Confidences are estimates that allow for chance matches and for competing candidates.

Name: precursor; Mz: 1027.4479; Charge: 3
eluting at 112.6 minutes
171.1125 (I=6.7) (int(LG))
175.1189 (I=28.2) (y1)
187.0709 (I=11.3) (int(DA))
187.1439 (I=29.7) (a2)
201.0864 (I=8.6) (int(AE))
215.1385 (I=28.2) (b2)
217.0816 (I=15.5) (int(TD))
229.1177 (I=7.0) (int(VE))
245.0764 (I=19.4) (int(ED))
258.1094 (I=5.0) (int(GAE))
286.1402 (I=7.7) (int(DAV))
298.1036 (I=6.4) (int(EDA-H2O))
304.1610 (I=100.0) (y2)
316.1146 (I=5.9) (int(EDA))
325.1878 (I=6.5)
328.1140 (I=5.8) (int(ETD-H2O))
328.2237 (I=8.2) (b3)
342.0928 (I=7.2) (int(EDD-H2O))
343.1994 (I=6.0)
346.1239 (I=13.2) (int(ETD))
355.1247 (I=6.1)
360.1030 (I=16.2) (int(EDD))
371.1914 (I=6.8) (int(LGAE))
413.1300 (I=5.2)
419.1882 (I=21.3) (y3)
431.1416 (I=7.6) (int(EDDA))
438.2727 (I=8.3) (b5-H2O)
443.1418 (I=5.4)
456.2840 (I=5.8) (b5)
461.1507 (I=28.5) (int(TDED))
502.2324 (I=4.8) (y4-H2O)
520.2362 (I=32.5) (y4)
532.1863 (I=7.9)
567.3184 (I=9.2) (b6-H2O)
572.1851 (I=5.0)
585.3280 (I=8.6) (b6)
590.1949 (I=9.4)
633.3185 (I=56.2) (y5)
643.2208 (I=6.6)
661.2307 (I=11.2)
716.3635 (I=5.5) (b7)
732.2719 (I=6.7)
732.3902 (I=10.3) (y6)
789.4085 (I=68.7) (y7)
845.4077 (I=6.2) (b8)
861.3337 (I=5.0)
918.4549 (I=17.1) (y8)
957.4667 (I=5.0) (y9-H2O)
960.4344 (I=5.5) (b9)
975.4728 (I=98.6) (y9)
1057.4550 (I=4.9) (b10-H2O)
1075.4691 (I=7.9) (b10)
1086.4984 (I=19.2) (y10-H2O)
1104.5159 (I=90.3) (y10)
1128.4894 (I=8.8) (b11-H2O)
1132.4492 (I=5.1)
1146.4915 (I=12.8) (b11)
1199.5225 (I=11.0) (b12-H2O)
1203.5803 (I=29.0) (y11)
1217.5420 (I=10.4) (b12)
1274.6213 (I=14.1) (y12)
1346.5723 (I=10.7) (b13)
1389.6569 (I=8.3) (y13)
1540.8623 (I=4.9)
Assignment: TILGAEMEDDAAETDEDAVEGEGVLTDER, 0.99
Error: -2.6 ppm | Share of listed intensity explained: 91% | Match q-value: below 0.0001 | From protein: DNA gyrase subunit A (gyrA, Q5LRS4) | Protein positions: 767-795 | Neutral mass: 3079.322 Da

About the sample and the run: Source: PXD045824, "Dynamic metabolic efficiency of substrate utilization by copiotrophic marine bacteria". Species in the dataset: Alteromonas macleodii and Ruegeria pomeroyi DSS-3. Sample conditions: strain: DSS-3; material: cells; medium: acetate. Cleaved with trypsin. Instrument for these spectra: Orbitrap Fusion.